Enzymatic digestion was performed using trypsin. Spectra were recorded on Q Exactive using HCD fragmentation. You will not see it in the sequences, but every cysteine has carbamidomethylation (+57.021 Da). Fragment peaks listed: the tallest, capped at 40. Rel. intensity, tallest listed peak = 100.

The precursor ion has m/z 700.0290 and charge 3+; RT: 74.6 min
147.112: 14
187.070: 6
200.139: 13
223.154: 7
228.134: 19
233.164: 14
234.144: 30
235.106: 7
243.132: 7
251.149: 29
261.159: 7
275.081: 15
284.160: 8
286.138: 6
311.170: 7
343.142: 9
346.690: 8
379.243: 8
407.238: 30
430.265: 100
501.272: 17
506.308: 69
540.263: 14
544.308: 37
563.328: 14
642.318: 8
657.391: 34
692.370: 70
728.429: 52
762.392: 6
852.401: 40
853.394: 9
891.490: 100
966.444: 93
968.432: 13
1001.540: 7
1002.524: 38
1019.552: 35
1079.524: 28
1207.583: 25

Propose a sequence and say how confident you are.
- HLGVVGECNIQYALNPVSK - 99%

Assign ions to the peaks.
430.265 y4, 891.490 y8, 966.444 b9, 692.370 b7, 506.308 b5, 728.429 y7, 852.401 b8, 1002.524 y9-NH3, 544.308 y5, 1019.552 y9, 657.391 y6, 407.238 b4, 234.144 y2, 251.149 b2, 1079.524 b10, 1207.583 b11, 228.134 internal NI, 501.272 y9-H2O++, 275.081 internal CN, 563.328 b6, 147.112 y1, 540.263 b10++, 200.139 internal NI-CO, 346.690 b7++, 284.160 internal PVS, 379.243 a4, 223.154 a2, 1001.540 y9-H2O, 311.170 internal NPV, 235.106 internal YA, 187.070 internal GE, 286.138 internal VGE

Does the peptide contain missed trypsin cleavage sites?
No missed cleavages.

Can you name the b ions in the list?
b2, b4, b5, b6, b7, b8, b9, b10 and b11.

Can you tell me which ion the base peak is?
That peak, m/z 430.265, is y4: the last 4 residues (PVSK), charge 1+.

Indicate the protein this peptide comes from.
Multifunctional protein URA2 (URA2, P07259), residues 701 to 719.